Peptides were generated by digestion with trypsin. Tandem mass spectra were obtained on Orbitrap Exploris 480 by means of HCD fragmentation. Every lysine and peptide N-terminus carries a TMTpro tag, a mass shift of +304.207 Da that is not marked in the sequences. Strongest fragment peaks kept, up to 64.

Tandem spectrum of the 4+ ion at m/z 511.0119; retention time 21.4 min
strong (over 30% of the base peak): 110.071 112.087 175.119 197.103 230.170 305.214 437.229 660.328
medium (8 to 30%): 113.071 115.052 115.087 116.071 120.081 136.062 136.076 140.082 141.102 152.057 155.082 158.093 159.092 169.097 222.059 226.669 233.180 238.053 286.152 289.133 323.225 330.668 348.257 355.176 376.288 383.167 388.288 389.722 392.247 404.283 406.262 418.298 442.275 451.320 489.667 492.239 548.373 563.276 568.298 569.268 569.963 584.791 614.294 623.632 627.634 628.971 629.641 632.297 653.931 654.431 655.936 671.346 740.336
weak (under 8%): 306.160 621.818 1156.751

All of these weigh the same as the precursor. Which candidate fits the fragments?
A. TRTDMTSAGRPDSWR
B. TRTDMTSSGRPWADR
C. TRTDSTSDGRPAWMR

C, peptide TRTDSTSDGRPAWMR.

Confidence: firm, 99%
Assignments: 112.087 (immonium R-NH3); 158.093 (y(1)-NH3+); 159.092 (immonium W); 175.119 (y(1)+); 289.133 (y(2)-NH3+); 305.214 (cleaved tag); 306.160 (y(2)+); 330.668 (y(5)++); 355.176 (internal PAW); 389.722 (b(4)++); 406.262 (b(1)+); 437.229 (y(7)++); 492.239 (y(3)+); 563.276 (y(4)+); 584.791 (b(8)++); 632.297 (y(11)++); 660.328 (y(5)+); 740.336 (y(13)++)